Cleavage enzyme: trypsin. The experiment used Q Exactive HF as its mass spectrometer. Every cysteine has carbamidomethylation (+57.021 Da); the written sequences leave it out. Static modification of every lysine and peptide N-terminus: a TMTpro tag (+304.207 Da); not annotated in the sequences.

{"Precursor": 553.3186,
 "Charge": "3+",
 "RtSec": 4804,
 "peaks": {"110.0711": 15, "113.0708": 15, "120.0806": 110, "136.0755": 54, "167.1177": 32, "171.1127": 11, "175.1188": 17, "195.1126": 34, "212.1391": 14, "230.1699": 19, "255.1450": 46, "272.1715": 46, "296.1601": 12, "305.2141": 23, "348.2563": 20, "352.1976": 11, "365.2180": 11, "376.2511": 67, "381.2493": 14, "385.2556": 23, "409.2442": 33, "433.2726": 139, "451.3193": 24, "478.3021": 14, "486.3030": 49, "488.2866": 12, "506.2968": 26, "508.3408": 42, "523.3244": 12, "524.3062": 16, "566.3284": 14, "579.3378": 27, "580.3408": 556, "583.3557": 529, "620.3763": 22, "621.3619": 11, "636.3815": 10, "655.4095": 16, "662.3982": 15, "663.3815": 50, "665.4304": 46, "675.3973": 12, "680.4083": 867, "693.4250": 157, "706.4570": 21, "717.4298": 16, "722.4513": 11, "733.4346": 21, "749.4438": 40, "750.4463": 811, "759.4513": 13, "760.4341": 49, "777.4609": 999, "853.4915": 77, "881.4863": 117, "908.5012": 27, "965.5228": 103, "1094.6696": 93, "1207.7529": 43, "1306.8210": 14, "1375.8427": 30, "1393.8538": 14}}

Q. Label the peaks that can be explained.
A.
175.1188	y1 +R
272.1715	y2 +P
385.2556	y3 +L
486.3030	y4 +T
583.3557	y5 +P
680.4083	y6 +P
777.4609	y7 +P
908.5012	y8 +M
965.5228	y9 +G
376.2511	b1 +A
433.2726	b2 +G
580.3408	b3 +F
693.4250	b4 +I
750.4463	b5 +G
881.4863	b6 +M
255.1450	y2-NH3
566.3284	y5-NH3
662.3982	y6-H2O
663.3815	y6-NH3
759.4513	y7-H2O
760.4341	y7-NH3
348.2563	a1
665.4304	a4
722.4513	a5
853.4915	a6
167.1177	int(PP-CO)
171.1127	int(IG)
195.1126	int(PP)
296.1601	int(PPT)
409.2442	int(PPTL)
506.2968	int(PPPTL)
120.0806	F immonium
305.2141	whole tag

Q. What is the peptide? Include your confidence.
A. AGFIGMPPPTLPR
Confidence: confident

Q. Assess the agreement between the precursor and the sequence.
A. Taking 553.3188 as the calculated m/z, the error equals -0.4 ppm.

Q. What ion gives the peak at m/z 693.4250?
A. The peak at m/z 693.4250 is b4: the first 4 residues (AGFI), charge 1+.

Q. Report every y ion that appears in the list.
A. y1, y2, y3, y4, y5, y6, y7, y8 and y9.

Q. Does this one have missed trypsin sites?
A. No missed sites.